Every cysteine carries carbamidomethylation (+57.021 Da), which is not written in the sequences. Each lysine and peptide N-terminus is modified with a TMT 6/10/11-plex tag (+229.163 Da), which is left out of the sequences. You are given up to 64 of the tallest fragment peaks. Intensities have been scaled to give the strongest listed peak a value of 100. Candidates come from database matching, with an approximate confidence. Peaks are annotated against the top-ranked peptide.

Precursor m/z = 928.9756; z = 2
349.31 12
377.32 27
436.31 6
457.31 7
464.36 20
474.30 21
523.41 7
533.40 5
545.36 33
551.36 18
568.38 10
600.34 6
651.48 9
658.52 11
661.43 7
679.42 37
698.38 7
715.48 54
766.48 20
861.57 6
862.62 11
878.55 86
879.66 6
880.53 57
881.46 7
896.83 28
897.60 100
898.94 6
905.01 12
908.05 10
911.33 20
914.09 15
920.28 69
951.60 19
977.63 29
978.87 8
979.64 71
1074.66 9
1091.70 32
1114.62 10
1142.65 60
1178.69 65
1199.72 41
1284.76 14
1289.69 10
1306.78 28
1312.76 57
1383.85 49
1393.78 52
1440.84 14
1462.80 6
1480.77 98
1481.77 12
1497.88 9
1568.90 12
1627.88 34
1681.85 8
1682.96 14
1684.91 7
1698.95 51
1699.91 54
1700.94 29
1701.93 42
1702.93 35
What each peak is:
m/z 349.31: a1
m/z 377.32: b1
m/z 436.31: a2
m/z 457.31: y6-NH3
m/z 464.36: b2
m/z 474.30: y6
m/z 523.41: a3
m/z 533.40: b3-H2O
m/z 545.36: y7
m/z 551.36: b3
m/z 651.48: a4
m/z 658.52: y8
m/z 661.43: b4-H2O
m/z 679.42: b4
m/z 698.38: y9-NH3
m/z 715.48: y9
m/z 766.48: b5
m/z 861.57: y10-NH3
m/z 862.62: b6-H2O
m/z 878.55: y10
m/z 879.66: y10 iso1
m/z 880.53: b6
m/z 881.46: b6 iso1
m/z 920.28: precursor-H2O++
m/z 951.60: a7
m/z 977.63: y11
m/z 979.64: b7
m/z 1074.66: y12-NH3
m/z 1091.70: y12
m/z 1114.62: a8
m/z 1142.65: b8
m/z 1178.69: y13
m/z 1199.72: b9
m/z 1284.76: a10
m/z 1289.69: y14-NH3
m/z 1306.78: y14
m/z 1312.76: b10
m/z 1383.85: b11
m/z 1393.78: y15
m/z 1440.84: b12
m/z 1462.80: y16-H2O
m/z 1480.77: y16
m/z 1481.77: y16 iso1
m/z 1497.88: b13
m/z 1568.90: b14
m/z 1682.96: b16
Peptide call: FSSQSNVYGLAGGAGGR
How sure: 99%
Alternative assignments: none
Modifications: only the fixed ones
Formula: C77[13C]4H126N23[15N]O26
Error: -0.7 ppm
Explained intensity: 72%
Backbone bonds with an ion: 15 of 16
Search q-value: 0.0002

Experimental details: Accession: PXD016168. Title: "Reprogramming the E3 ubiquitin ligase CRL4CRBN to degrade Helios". Material from Homo sapiens was analysed. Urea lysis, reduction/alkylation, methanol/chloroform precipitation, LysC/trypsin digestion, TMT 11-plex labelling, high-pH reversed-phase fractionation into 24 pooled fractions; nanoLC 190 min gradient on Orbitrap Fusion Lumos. Recorded for this sample: run type: fraction series; strain: Jurkat; material: cells; health: T-cell acute lymphoblastic leukemia cell line; time: 4 hours; tmt channels: vehicle (DMSO) x3, ALV1 1 µM, ALV2 1 µM; fraction: 18. The enzyme used for digestion was trypsin. The instrument in this experiment was Orbitrap Fusion Lumos; ions were fragmented by CID. Fragment masses are of low resolution, good to about 0.5 m/z.